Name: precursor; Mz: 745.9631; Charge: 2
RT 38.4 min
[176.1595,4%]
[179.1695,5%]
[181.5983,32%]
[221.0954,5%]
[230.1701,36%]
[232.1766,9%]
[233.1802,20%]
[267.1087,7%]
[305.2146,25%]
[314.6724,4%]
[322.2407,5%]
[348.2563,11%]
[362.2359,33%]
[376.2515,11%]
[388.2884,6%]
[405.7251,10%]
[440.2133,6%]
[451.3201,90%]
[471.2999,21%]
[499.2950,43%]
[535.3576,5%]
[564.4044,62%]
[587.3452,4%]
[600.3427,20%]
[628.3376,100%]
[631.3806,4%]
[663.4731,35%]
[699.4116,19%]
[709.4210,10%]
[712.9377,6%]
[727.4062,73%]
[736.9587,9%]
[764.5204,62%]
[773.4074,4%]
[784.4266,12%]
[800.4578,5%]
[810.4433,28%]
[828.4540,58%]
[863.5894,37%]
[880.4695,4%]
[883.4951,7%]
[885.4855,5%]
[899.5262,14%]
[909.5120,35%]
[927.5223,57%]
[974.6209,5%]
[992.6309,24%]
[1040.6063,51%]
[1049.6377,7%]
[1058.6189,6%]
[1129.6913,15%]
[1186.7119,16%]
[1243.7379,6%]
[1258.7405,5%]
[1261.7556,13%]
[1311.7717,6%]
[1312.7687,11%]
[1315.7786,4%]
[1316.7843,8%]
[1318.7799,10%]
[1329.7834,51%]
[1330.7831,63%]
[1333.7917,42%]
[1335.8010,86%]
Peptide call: (tmtpro)-GHEVTVLK(tmtpro) [confident]
Mods: a TMTpro tag on the N-terminus and a TMTpro tag on K8
Molecular formula: C55[13C]14H117N13[15N]4O18
Theoretical neutral mass: 1489.9114 Da
Error: +0.2 ppm
Intensity explained: 63%
Cleavages seen: 7 of 7
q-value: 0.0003
Protein's organism: Mus musculus
Peak labels:
y1: 451.32
y2: 564.40
y3: 663.47
y4: 764.52
y5: 863.59
y6: 992.63
y7: 1129.69
b1: 362.24
b2: 499.30
b3: 628.34
b4: 727.41
b5: 828.45
b6: 927.52
b7: 1040.61
y6-H2O: 974.62
b5-H2O: 810.44
b5-H2O(2+): 405.73
b6-H2O: 909.51
a2: 471.30
a3: 600.34
a4: 699.41
a5: 800.46
a6: 899.53
prec-H2O(2+): 736.96
int. HE: 267.11
intact tag: 305.21

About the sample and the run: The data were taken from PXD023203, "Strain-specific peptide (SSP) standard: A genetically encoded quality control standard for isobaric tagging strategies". This sample is of Mus musculus origin. Conditions of this sample: material: liver; mixed channels: liver from 8 mouse strains (129S1/SvImJ, A/J, C57BL/6J, CAST/EiJ, NOD/ShiLtJ, NZO/HlLtJ, PWK/PhJ, WSB/EiJ). The digesting enzyme was trypsin. Which instrument and fragmentation? Orbitrap Eclipse and HCD.